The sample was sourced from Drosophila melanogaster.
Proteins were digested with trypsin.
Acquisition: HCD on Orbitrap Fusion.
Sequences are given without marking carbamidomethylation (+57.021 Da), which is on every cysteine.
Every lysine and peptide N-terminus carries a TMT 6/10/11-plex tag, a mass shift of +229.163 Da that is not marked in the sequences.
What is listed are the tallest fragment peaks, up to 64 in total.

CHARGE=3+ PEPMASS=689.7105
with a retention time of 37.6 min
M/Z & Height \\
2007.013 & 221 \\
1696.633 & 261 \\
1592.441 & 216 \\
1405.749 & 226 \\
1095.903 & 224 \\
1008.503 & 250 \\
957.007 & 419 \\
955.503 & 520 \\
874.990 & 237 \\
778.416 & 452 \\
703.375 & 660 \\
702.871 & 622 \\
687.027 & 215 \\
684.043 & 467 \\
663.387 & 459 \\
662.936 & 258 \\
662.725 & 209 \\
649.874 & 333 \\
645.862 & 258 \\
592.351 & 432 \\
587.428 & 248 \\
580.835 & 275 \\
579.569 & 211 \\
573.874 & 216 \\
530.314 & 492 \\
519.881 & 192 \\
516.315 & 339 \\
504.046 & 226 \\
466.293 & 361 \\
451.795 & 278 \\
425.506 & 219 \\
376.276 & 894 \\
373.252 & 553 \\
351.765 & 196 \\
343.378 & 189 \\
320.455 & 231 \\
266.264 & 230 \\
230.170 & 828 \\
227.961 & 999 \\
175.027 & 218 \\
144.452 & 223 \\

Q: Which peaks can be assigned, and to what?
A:
376.276  y1
592.351  y3
663.387  y4
778.416  y5
1008.503  y7
587.428  b1
373.252  b3++
530.314  b6++
580.835  b7++
702.871  b9++
230.170  intact tag
703.375  b9++ isotope

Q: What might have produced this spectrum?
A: KASANETEDASEK
Match probability: 99%
Lower-ranked matches: none in contention

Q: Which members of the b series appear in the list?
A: b1, b3, b6, b7 and b9.

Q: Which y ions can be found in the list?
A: y1, y3, y4, y5 and y7.

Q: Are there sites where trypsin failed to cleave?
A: Yes: after K1 (1 in all).

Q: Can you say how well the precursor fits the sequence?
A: Calculation gives m/z 689.7106, hence an error of -0.2 ppm.